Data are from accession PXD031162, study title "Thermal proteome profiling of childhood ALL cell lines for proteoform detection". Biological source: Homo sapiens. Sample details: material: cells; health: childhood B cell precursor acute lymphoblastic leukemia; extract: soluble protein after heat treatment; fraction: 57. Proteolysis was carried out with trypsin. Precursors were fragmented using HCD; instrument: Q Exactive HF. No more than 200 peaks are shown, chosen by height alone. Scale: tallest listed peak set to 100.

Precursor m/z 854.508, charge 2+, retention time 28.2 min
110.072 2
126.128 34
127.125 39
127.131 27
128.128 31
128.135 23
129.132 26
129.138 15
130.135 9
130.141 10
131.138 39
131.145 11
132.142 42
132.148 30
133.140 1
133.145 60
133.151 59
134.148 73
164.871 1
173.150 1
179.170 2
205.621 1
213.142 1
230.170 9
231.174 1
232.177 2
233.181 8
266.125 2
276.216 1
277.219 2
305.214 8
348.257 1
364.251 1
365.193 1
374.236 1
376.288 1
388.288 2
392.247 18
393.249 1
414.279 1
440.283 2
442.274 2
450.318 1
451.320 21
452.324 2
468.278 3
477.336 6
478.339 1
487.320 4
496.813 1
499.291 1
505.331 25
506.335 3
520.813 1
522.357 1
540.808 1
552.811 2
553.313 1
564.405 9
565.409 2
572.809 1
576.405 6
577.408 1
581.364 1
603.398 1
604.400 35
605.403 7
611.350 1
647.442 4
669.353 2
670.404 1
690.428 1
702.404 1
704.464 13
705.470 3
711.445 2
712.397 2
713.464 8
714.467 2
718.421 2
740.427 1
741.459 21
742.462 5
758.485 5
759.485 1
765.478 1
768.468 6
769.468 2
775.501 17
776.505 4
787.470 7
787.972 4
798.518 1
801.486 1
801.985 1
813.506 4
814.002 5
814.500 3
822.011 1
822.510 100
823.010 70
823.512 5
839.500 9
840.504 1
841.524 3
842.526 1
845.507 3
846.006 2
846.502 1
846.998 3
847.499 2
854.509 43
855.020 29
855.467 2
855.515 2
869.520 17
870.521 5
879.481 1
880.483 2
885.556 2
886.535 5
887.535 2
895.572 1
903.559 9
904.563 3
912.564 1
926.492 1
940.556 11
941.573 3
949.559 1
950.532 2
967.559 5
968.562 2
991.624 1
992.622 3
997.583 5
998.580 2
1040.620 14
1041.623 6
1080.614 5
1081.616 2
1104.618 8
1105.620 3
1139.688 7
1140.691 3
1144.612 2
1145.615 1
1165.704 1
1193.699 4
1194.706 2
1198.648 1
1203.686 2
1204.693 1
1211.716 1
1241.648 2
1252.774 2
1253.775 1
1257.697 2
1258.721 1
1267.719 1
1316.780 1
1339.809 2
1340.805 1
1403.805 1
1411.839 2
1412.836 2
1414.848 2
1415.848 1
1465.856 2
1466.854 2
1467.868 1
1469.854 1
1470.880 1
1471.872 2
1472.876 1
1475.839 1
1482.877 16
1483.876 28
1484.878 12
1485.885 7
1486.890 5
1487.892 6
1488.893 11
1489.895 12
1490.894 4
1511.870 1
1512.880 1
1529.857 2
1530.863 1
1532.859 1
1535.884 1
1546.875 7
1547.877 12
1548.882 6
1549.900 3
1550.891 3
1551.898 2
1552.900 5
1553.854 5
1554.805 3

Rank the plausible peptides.
[TMTpro]-SIVHQAGM[Oxidation]LK[TMTpro]
Estimated confidence: 99%

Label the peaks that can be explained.
m/z 451.32: y1
m/z 564.41: y2
m/z 711.45: y3
m/z 768.47: y4
m/z 839.50: y5
m/z 967.56: y6
m/z 1104.62: y7
m/z 552.81: y7++
m/z 1203.69: y8
m/z 1316.78: y9
m/z 392.25: b1
m/z 505.33: b2
m/z 604.40: b3
m/z 741.46: b4
m/z 869.52: b5
m/z 940.56: b6
m/z 997.58: b7
m/z 499.29: b7++
m/z 1144.61: b8
m/z 572.81: b8++
m/z 1257.70: b9
m/z 647.44: y3-CH4SO
m/z 704.46: y4-CH4SO
m/z 775.50: y5-CH4SO
m/z 903.56: y6-CH4SO
m/z 950.53: y6-NH3
m/z 1040.62: y7-CH4SO
m/z 520.81: y7-CH4SO++
m/z 1139.69: y8-CH4SO
m/z 1252.77: y9-CH4SO
m/z 487.32: b2-H2O
m/z 1080.61: b8-CH4SO
m/z 1193.70: b9-CH4SO
m/z 364.25: a1
m/z 477.34: a2
m/z 576.41: a3
m/z 713.46: a4
m/z 841.52: a5
m/z 912.56: a6
m/z 822.51: prec-CH4SO++
m/z 845.51: prec-H2O++
m/z 854.51: prec++
m/z 365.19: internal VHQ
m/z 110.07: imm. H
m/z 305.21: whole tag
m/z 126.13: tag reporter
m/z 127.13: tag reporter
m/z 127.13: tag reporter
m/z 128.13: tag reporter
m/z 128.14: tag reporter
m/z 129.13: tag reporter
m/z 129.14: tag reporter
m/z 130.14: tag reporter
m/z 130.14: tag reporter
m/z 131.14: tag reporter
m/z 131.15: tag reporter
m/z 132.14: tag reporter
m/z 132.15: tag reporter
m/z 133.14: tag reporter
m/z 133.15: tag reporter
m/z 133.15: tag reporter
m/z 134.15: tag reporter
m/z 393.25: b1 M+1
m/z 452.32: y1 M+1
m/z 478.34: a2 M+1
m/z 506.34: b2 M+1
m/z 553.31: y7++ M+1
m/z 565.41: y2 M+1
m/z 577.41: a3 M+1
m/z 605.40: b3 M+1
m/z 705.47: y4-CH4SO M+1
m/z 714.47: a4 M+1
m/z 742.46: b4 M+1
m/z 769.47: y4 M+1
m/z 776.51: y5-CH4SO M+1
m/z 823.01: prec-CH4SO++ M+1
m/z 823.51: prec-CH4SO++ M+2
m/z 840.50: y5 M+1
m/z 842.53: a5 M+1
m/z 846.01: prec-H2O++ M+1
m/z 846.50: prec-H2O++ M+2
m/z 870.52: b5 M+1
m/z 904.56: y6-CH4SO M+1
m/z 968.56: y6 M+1
m/z 998.58: b7 M+1
m/z 1041.62: y7-CH4SO M+1
m/z 1081.62: b8-CH4SO M+1
m/z 1105.62: y7 M+1
m/z 1140.69: y8-CH4SO M+1
m/z 1145.62: b8 M+1
m/z 1194.71: b9-CH4SO M+1
m/z 1204.69: y8 M+1
m/z 1253.78: y9-CH4SO M+1